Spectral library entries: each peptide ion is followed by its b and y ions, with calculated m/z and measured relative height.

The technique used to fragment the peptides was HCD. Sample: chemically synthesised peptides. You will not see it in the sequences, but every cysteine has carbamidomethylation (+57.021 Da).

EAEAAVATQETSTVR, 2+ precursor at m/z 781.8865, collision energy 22
175.119 9 y1
201.087 3 b2
274.187 3 y2
330.130 7 b3
375.235 5 y3
401.167 9 b4
462.267 14 y4
472.204 31 b5
546.288 2 y10(2+)
563.315 11 y5
571.272 46 b6
642.309 23 b7
681.847 6 y13(2+)
692.357 16 y6
743.357 8 b8
820.416 20 y7
871.416 5 b9
921.464 55 y8
992.501 100 y9
1000.458 6 b10
1091.569 42 y10
1101.506 7 b11
1162.606 18 y11
1188.538 2 b12
1233.643 9 y12

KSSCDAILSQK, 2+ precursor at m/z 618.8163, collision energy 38
147.113 59 y1
216.134 17 b2
275.171 23 y2
289.616 2 b5(2+)
303.166 5 b3
325.134 3 b6(2+)
362.203 100 y3
381.676 1 b7(2+)
463.197 6 b4
475.287 71 y4
481.734 1 b9(2+)
578.224 24 b5
588.372 17 y5
649.261 54 b6
659.409 22 y6
762.345 87 b7
774.436 15 y7
875.429 25 b8
934.466 15 y8
962.461 10 b9
1021.498 27 y9
1090.520 10 b10
1108.530 41 y10

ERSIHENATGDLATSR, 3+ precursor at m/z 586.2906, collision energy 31
175.119 5 y1
262.151 3 y2
286.151 1 b2
312.167 41 b5(2+)
363.199 14 y3
373.183 3 b3
376.688 44 b6(2+)
410.712 2 y8(2+)
433.709 100 b7(2+)
446.230 2 y9(2+)
469.228 59 b8(2+)
486.267 23 b4
519.752 11 b9(2+)
547.320 41 y5
605.776 26 b11(2+)
623.326 38 b5
636.302 3 y12(2+)
662.347 20 y6
697.837 3 b13(2+)
719.368 77 y7
752.369 9 b6
820.416 67 y8
866.411 4 b7
891.453 27 y9
937.449 3 b8
1005.496 25 y10
1134.539 7 y11
1210.545 1 b11

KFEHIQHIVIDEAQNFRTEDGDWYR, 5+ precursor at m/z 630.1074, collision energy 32
175.119 65 y1
262.634 6 y3(2+)
276.171 5 b2
328.182 4 b5(2+)
338.182 28 y2
378.214 9 b9(3+)
405.213 3 b3
454.251 14 b11(3+)
460.741 77 b7(2+)
517.283 83 b8(2+)
524.262 77 y3
542.272 7 b4
566.817 82 b9(2+)
599.268 14 y9(2+)
623.359 23 b10(2+)
655.356 6 b5
672.802 30 y10(2+)
680.872 63 b11(2+)
696.310 30 y5
729.823 100 y11(2+)
745.394 55 b12(2+)
780.912 14 b13(2+)
783.415 16 b6
793.853 56 y12(2+)
811.337 8 y6
829.371 14 y13(2+)
893.893 7 y14(2+)
920.474 13 b7
951.406 6 y15(2+)
1033.558 6 b8
1041.427 6 y8

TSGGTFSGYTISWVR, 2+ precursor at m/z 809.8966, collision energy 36
175.119 32 y1
189.087 14 b2
274.187 11 y2
303.130 10 b4
404.178 4 b5
460.267 10 y3
547.299 32 y4
660.383 14 y5
761.430 32 y6
924.494 20 y7
981.515 74 y8
1068.547 100 y9
1215.616 60 y10
1316.663 12 y11
1373.685 10 y12
1430.706 14 y13